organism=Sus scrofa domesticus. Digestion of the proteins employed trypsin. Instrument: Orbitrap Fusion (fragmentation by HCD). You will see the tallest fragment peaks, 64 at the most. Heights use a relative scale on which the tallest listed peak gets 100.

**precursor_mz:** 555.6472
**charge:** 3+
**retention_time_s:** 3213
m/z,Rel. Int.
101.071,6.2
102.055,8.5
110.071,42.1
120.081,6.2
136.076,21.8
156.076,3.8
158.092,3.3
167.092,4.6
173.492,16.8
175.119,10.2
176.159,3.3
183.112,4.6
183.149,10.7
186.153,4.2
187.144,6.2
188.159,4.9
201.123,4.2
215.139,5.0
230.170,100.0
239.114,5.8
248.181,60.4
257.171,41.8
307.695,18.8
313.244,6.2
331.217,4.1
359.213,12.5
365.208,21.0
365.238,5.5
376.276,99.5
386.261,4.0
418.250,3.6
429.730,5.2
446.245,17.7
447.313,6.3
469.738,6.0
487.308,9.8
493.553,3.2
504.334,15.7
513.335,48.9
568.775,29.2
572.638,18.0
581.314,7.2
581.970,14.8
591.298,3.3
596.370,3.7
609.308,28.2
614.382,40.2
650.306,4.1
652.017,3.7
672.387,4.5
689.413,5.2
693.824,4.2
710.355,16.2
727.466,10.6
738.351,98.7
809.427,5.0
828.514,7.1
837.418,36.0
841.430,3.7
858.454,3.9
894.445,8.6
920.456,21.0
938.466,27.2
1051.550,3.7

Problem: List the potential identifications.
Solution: [TMT6plex]-ESYEVTLTHK[TMT6plex]
ID confidence: very strong
Other contenders: none close

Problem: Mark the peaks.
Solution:
- 102.06: immonium E
- 110.07: immonium H
- 136.08: immonium Y
- 183.11: int. VT-H2O
- 187.14: int. TL-CO
- 201.12: int. VT
- 215.14: int. TL
- 230.17: intact tag
- 239.11: int. TH
- 257.17: y2^2+
- 307.70: y3^2+
- 331.22: a1
- 359.21: b1
- 376.28: y1
- 418.25: a2
- 446.25: b2
- 513.34: y2
- 581.31: a3
- 591.30: b3-H2O
- 596.37: y3-H2O
- 609.31: b3
- 614.38: y3
- 710.36: a4
- 727.47: y4
- 738.35: b4
- 809.43: a5
- 828.51: y5
- 837.42: b5
- 920.46: b6-H2O
- 938.47: b6
- 1051.55: b7

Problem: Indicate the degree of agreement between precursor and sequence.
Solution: By calculation the m/z is 555.6468, which means an error of +0.7 ppm.

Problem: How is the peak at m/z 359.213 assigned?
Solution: m/z 359.213 is assigned as b1, that is, the first residue (E), charge 1+.